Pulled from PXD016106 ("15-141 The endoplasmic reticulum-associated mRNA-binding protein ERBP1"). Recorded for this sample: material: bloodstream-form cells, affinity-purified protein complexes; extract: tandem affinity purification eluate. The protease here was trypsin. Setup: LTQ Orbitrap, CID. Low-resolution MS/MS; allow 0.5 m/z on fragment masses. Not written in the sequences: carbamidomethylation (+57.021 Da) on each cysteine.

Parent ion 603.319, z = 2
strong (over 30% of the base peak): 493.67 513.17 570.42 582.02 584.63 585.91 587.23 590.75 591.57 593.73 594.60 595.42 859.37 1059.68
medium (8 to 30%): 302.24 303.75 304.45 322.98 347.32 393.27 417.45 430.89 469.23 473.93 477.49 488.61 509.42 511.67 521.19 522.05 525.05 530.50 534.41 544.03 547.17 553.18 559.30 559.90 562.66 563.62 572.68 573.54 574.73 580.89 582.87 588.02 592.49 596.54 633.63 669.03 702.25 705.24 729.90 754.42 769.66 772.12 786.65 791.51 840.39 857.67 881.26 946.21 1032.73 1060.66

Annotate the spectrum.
{"347.32": "y3", "573.54": "y5", "786.65": "y7", "857.67": "y8", "493.67": "y10++", "477.49": "b6", "633.63": "b7", "859.37": "b9", "1059.68": "b11", "594.60": "precursor-H2O++", "574.73": "y5 isotope", "1060.66": "b11 isotope"}

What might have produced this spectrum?
GYGAAGRPESIK 0.99

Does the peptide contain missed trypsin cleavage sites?
The peptide contains none.